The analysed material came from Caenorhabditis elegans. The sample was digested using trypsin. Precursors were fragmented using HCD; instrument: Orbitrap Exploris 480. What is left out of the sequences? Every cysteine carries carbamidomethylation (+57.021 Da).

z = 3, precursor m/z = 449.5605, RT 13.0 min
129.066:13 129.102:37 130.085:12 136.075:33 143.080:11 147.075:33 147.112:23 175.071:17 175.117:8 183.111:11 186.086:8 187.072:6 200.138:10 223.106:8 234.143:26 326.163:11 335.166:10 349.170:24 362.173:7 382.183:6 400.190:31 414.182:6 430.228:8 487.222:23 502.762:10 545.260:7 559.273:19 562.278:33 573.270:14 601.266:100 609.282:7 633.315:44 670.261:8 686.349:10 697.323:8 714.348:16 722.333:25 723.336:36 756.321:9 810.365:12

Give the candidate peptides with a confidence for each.
RGADSNLANVDSK
Confidence: 0.99

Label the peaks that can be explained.
internal-GA (129.066), y(1)-18 (129.102), y(1)-17 (130.085), y(1) (147.112), internal-AN (186.086), internal-AD (187.072), y(2) (234.143), y(3) (349.170), b(4)-18 (382.183), b(4) (400.190), y(4)-18 (430.228), b(5) (487.222), y(5) (562.278), a(6) (573.270), b(6) (601.266), y(6) (633.315), a(7) (686.349), b(7)-17 (697.323), b(7) (714.348)

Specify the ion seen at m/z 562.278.
The signal at m/z 562.278 corresponds to y(5), namely the last 5 residues (NVDSK), charge 1+.

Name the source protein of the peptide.
Arf-GAP with ANK repeat and PH domain-containing protein cnt-1 (cnt-1, Q9XXH8), residues 746 to 758.

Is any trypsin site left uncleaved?
1; cleavage was missed after R1.

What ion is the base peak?
The peak at m/z 601.266 comes from b(6), that is, the first 6 residues (RGADSN), charge 1+.